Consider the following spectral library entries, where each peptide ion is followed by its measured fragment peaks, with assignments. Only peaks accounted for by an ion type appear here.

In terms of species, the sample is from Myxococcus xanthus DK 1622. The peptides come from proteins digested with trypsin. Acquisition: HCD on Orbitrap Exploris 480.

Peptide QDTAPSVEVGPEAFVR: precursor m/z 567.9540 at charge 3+
274.188/7 = y2+ | 359.698/47 = y6++ |
388.210/9 = y7++ | 413.202/18 = internal PSVE |
416.178/9 = b4+ | 421.258/11 = y3+ |
437.739/6 = y8++ | 492.294/39 = y4+ |
582.253/17 = b6-H2O+ | 600.266/11 = b6+ |
621.337/21 = y5+ | 681.309/8 = b7-H2O+ |
682.315/9 = b7-NH3+ | 699.337/31 = b7+ |
718.377/92 = y6+ | 775.409/100 = y7+ |
810.362/16 = b8-H2O+ | 828.381/23 = b8+ |
874.491/52 = y8+ | 1003.515/12 = y9+
P(correct): 99%

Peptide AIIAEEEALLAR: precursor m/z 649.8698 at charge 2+
298.213/26 = b3+ | 314.171/4 = internal IAE |
359.246/11 = y3+ | 369.249/11 = b4+ |
472.324/8 = y4+ | 543.363/18 = y5+ |
557.812/4 = y10++ | 627.330/4 = b6+ |
672.409/18 = y6+ | 801.447/37 = y7+ |
912.478/6 = y8-H2O+ | 930.490/56 = y8+ |
983.524/4 = y9-H2O+ | 1001.526/100 = y9+ |
1096.587/3 = y10-H2O+ | 1114.610/47 = y10+
P(correct): 99%

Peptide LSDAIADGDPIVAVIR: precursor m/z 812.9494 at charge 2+
274.103/13 = internal SDA | 288.201/5 = y2+ |
298.141/7 = b3-H2O+ | 300.156/11 = internal DAI |
316.149/31 = b3+ | 359.194/12 = a4+ |
387.187/60 = b4+ | 458.308/7 = y4+ |
472.276/22 = a5+ | 482.259/6 = b5-H2O+ |
500.271/11 = b5+ | 767.508/60 = y7+ |
939.571/24 = y9+ | 1054.592/43 = y10+ |
1125.624/100 = y11+ | 1238.713/16 = y12+
P(correct): 99%

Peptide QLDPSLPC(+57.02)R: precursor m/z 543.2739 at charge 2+
339.166/24 = b3-H2O+ | 340.154/10 = b3-NH3+ |
356.181/8 = y6-H2O++ | 357.178/8 = b3+ |
365.190/32 = y6++ | 415.175/6 = y3-NH3+ |
432.203/50 = y3+ | 470.235/8 = y8-H2O++ |
524.239/3 = b5-NH3+ | 534.270/50 = p-H2O++ |
545.287/9 = y4+ | 632.319/17 = y5+ |
636.331/3 = b6-H2O+ | 711.356/20 = y6-H2O+ |
729.373/100 = y6+ | 844.401/33 = y7+ |
957.488/5 = y8+
P(correct): 99%